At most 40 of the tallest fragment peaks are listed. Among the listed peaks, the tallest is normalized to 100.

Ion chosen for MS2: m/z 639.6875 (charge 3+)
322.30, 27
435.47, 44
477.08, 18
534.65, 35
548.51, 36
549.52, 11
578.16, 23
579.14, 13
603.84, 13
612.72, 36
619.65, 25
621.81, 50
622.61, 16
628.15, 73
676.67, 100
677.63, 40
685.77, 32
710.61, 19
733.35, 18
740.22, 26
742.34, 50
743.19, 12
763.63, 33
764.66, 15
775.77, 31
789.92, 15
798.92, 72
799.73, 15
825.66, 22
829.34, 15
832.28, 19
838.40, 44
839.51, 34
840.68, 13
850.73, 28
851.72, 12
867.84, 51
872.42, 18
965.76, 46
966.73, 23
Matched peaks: y(2) (322.30); y(3) (435.47); b(9)^2 (477.08); b(10)^2 (534.65); y(4) (548.51); y(4) isotope (549.52); b(11)^2 (578.16); y(5) (619.65); b(12)^2 (621.81); y(6) (676.67); y(6) isotope (677.63); b(14)^2 (685.77); b(15)-18^2 (733.35); b(15)^2 (742.34); y(7) (763.63); y(7) isotope (764.66); y(15)^2 or b(16)-18^2 (789.92); b(16)^2 (798.92); y(16)-18^2 (829.34); y(16)^2 (838.40); y(8) (850.73); y(8) isotope (851.72); b(17)^2 (872.42); y(9) (965.76); y(9) isotope (966.73)
Candidate sequences:
1. NKPGLESLLDSSGAILFR (prob. 99%)
Mods: none | Matched intensity: 68% | Measured neutral mass: 1916.041 Da | Residues the ladder does not order: N1-K2, P3-L9

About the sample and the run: The origin of the sample is Selaginella moellendorffii. Sample details: run type: fraction series; material: green tissue; extract: native protein extract, size exclusion chromatography; fraction: SEC fraction 26. The protease here was trypsin. Spectra from Orbitrap Fusion Lumos. The fragment scans are low resolution (about ±0.5 m/z).